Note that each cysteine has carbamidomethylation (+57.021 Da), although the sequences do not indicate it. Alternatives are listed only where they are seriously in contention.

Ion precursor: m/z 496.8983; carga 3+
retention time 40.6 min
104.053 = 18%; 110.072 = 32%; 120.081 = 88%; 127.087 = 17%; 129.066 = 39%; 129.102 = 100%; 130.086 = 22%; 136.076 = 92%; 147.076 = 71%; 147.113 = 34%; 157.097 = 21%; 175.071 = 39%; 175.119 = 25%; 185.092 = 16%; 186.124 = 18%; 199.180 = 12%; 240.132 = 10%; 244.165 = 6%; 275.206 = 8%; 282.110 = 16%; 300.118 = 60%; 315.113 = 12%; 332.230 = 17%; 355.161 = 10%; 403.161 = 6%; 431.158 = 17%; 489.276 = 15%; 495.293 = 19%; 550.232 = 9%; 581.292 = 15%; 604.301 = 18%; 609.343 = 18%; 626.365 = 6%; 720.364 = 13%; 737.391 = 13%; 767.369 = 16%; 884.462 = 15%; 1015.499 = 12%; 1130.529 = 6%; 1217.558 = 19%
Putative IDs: {"SSPSDMFQNYGKK": "99%"}
Mods: none
Calculated mass: 1487.6715 Da
Mass error: +1.1 ppm
Explained intensity: 75%
Bonds covered: 11 of 12
Protein match: Histidine kinase/HSP90-like ATPase domain-containing protein (DPMN_005153, A0A9D4MS56)
Species: Dreissena polymorpha
Measured neutral mass: 1487.673 Da
Residues whose order the peaks leave open: none
Assignments: 104.053 imm. M, 120.081 imm. F, 129.102 y1-H2O, 130.086 y1-NH3, 136.076 imm. Y, 147.076 a2, 147.113 y1, 157.097 internal SP-CO, 175.071 b2, 185.092 internal SP, 186.124 internal GK, 275.206 y2, 282.110 internal PSD-H2O, 300.118 internal PSD, 332.230 y3, 431.158 internal PSDM, 495.293 y4, 609.343 y5, 720.364 y6-NH3, 737.391 y6, 884.462 y7, 1015.499 y8, 1130.529 y9, 1217.558 y10

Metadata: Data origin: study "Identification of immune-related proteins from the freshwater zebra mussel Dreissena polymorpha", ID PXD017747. Sample source (organism): Dreissena polymorpha. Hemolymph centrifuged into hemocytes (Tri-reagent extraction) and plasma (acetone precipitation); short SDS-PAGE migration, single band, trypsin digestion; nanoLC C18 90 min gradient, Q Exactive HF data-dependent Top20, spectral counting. Digest: trypsin. Measured on Q Exactive HF.